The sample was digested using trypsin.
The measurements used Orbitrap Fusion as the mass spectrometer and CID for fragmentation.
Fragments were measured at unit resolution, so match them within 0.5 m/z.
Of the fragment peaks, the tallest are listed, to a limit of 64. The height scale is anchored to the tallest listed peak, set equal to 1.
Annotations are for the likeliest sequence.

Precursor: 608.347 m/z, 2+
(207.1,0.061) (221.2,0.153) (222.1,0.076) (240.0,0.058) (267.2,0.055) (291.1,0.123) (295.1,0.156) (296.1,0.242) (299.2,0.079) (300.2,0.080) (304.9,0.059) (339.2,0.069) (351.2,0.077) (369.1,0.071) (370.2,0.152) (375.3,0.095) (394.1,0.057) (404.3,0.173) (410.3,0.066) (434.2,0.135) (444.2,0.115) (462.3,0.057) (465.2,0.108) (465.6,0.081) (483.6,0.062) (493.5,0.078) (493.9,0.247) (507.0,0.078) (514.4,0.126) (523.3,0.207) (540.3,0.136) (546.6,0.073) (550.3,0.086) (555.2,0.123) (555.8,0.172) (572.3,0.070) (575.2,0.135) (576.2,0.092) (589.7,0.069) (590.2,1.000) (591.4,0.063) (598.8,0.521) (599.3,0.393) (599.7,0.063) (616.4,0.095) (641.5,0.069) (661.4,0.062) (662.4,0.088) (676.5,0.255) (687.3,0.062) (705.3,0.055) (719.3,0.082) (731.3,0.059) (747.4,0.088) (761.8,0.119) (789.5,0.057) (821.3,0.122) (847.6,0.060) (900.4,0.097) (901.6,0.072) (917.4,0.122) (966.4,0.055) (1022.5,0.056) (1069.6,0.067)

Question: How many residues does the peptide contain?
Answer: It contains 11 residues.

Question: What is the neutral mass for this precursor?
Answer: By the relation M = (m/z − 1.00728) × 2, M is 1214.679 Da.

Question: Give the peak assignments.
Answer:
m/z 375.3: y3+
m/z 575.2: y5+
m/z 676.5: y6+
m/z 789.5: y7+
m/z 917.4: y8+
m/z 299.2: b3+
m/z 540.3: b5+
m/z 641.5: b6+
m/z 1069.6: b10+
m/z 900.4: y8-NH3+
m/z 410.3: b4-NH3+
m/z 523.3: b5-NH3+ or y9++
m/z 599.3: parent-H2O++
m/z 901.6: y8-NH3+ isotope

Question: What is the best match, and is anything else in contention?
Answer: VAQQLTSIEVK (very strong)

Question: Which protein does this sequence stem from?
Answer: C2 NT-type domain-containing protein (AB1Y20_021771, A0AB34JME7), residues 508 to 518.

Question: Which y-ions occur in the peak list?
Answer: y3, y5, y6, y7 and y8.